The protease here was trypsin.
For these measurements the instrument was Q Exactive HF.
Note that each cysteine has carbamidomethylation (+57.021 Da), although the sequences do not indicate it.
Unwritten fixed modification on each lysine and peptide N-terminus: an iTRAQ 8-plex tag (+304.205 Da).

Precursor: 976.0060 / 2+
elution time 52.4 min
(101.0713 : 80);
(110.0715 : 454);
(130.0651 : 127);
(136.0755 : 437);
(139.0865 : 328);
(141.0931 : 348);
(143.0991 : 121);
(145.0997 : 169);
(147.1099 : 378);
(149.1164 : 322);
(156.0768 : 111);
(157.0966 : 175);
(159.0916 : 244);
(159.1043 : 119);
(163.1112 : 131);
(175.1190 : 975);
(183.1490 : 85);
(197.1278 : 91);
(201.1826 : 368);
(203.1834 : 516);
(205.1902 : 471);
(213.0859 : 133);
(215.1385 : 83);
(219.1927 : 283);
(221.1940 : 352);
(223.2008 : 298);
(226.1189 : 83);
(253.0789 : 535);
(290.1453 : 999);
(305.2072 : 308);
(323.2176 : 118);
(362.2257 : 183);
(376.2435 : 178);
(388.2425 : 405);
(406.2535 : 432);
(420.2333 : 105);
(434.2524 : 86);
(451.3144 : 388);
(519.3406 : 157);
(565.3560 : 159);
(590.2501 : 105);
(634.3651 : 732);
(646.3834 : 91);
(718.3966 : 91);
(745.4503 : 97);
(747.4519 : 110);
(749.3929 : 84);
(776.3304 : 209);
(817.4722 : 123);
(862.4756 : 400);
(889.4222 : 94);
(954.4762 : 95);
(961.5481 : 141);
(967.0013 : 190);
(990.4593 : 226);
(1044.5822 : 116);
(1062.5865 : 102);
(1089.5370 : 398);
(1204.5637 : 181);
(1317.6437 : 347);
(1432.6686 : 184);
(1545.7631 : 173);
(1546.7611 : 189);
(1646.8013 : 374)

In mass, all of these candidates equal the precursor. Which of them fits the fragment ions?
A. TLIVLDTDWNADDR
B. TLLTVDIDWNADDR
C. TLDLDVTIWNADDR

TLDLDVTIWNADDR, option C.

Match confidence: 99%
Peaks accounted for:
imm(W): 159.0916
y1: 175.1190
int(TI-H2O): 197.1278
int(TI): 215.1385
y2: 290.1453
b1: 406.2535
b2: 519.3406
y5: 590.2501
b3: 634.3651
b4: 747.4519
y6: 776.3304
b5: 862.4756
y7: 889.4222
b6: 961.5481
parent-H2O^2: 967.0013
y8: 990.4593
b7-H2O: 1044.5822
b7: 1062.5865
y9: 1089.5370
y10: 1204.5637
y11: 1317.6437
y12: 1432.6686
y13: 1545.7631
y13 M+1: 1546.7611